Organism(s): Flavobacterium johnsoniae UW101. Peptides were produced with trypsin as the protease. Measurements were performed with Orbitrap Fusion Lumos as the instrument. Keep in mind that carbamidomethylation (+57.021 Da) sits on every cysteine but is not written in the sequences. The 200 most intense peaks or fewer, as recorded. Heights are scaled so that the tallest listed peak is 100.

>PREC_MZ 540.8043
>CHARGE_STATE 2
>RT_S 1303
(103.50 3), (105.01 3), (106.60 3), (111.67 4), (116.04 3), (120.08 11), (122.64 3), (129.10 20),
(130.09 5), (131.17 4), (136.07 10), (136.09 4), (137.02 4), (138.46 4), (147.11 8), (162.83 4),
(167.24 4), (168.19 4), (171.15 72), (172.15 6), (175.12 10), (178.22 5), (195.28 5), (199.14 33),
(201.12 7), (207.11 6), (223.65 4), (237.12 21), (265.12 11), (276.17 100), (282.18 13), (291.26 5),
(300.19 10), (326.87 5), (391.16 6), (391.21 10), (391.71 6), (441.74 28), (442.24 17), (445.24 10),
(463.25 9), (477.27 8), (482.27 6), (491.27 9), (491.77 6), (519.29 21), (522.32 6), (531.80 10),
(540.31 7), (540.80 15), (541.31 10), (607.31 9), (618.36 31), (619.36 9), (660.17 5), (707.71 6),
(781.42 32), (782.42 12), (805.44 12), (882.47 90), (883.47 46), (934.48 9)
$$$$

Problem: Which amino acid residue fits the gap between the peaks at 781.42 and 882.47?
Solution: Gap of 101.05 observed, consistent with residue mass 101.05 for threonine (T).

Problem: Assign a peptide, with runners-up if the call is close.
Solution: VVTYVKDTR (confident, 99%)

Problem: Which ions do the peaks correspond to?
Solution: 136.07 Imm-Y, 171.15 a2, 172.15 a2 isotope, 175.12 y1, 199.14 b2, 201.12 VT internal, 237.12 TY-CO internal, 265.12 TY internal, 276.17 y2, 282.18 b3-H2O, 300.19 b3, 391.21 y6++, 391.71 y6++ isotope, 441.74 y7++, 442.24 y7++ isotope, 445.24 b4-H2O, 463.25 b4, 482.27 y8-H2O++, 491.27 y8++, 491.77 y8++ isotope, 519.29 y4, 531.80 prec-H2O++, 540.80 prec++, 541.31 prec++ isotope, 618.36 y5, 619.36 y5 isotope, 781.42 y6, 782.42 y6 isotope, 805.44 b7, 882.47 y7, 883.47 y7 isotope

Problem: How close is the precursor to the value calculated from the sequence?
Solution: Calculated m/z 540.8060 implies an error of -3.2 ppm.